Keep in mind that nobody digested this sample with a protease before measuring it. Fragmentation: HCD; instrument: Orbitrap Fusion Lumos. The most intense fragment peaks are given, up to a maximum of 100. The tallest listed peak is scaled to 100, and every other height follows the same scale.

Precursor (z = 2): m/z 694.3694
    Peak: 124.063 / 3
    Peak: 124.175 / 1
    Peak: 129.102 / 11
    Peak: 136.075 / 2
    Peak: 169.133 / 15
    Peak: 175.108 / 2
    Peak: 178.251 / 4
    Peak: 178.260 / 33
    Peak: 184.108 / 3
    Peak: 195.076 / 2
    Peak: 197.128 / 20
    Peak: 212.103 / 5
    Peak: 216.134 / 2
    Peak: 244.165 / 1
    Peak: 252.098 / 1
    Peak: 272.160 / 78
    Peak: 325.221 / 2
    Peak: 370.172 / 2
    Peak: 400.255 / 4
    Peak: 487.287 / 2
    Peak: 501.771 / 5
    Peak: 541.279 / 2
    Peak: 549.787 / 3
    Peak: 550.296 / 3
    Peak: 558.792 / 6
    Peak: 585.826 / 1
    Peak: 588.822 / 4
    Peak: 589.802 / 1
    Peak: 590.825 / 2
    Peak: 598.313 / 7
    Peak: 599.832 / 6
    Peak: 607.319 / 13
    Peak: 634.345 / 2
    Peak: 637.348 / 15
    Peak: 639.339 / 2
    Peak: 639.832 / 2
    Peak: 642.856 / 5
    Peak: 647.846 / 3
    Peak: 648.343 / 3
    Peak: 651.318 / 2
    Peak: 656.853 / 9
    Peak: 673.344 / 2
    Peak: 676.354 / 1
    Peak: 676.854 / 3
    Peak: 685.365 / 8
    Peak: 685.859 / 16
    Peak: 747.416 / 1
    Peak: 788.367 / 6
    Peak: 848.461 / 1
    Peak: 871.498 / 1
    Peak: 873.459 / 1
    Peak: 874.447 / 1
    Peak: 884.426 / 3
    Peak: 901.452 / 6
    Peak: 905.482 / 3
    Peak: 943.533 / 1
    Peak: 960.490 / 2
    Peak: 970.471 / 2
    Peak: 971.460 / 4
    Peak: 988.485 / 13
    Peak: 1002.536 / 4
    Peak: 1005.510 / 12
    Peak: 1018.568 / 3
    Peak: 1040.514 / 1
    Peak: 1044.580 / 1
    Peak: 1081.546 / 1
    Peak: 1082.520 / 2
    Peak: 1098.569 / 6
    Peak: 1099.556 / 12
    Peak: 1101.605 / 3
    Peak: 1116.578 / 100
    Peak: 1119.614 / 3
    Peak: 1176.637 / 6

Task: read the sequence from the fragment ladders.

With m/z 694.3694 and charge 2+, the precursor has a neutral mass of 1386.724 Da.

Here is the y series, read from the C-terminus and starting from water plus a proton (19.018):
y ion 175.108: +156.090 = a gap, perhaps R, or G + V
y ion 272.160: +97.052 = P
y ion 400.255: +128.095 = K
y ion 487.287: +87.032 = S
y ion 871.498: +384.211 = an open gap
y ion 1018.568: +147.070 = F
y ion 1119.614: +101.046 = T
y ion 1176.637: +57.023 = G
Step from the last y ion to MH+: 211.09 = a gap, perhaps N + P

b ladder as read from the N-terminus, with a proton (1.007) as the base:
b2 212.103: +211.096 = a gap, perhaps N + P
b4 370.172: +158.069 = a gap, perhaps A + S, or G + T
b6 673.344: +303.172 = a gap, perhaps F + R
b7 788.367: +115.023 = D
b8 901.452: +113.085 = L/I
b9 988.485: +87.033 = S
b10 1116.578: +128.093 = K
The gap from the last b ion to the whole peptide (MH+, less water) is 253.14, which corresponds to a gap, perhaps P + R

Given the precursor mass, the b ion at 673.344 and the y ion at 871.498 break bonds that are 156.10 apart: R

The steps fix <gap 211.096>GTFRDLSKP<gap 156.090>, where a mass stands for residues that they leave open. Each L may be isoleucine.

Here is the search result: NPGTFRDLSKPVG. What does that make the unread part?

Gap 211.096 -> NP (211.096)
Gap 156.090 -> VG (156.090)
Peptide mass: 1386.726 Da (calculated).

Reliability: 99%
Fragment annotation:
169.133 → int PV-CO
175.108 → y2+
184.108 → a2+
195.076 → b2-NH3+
197.128 → int PV
212.103 → b2+
216.134 → int SK
252.098 → b3-NH3+
272.160 → y3+
325.221 → int KPV
370.172 → b4+
400.255 → y4+
487.287 → y5+
549.787 → b10-H2O++
558.792 → b10++
588.822 → y11++
598.313 → b11-H2O++
607.319 → b11++
637.348 → y12++
647.846 → b12-H2O++
648.343 → b12-NH3++
656.853 → b12++
673.344 → b6+
685.365 → parent-H2O++
685.859 → parent-NH3++
788.367 → b7+
871.498 → y8+
873.459 → a8+
884.426 → b8-NH3+
901.452 → b8+
960.490 → a9+
970.471 → b9-H2O+
971.460 → b9-NH3+
988.485 → b9+
1018.568 → y9+
1098.569 → b10-H2O+
1099.556 → b10-NH3+
1101.605 → y10-H2O+
1116.578 → b10+
1119.614 → y10+
1176.637 → y11+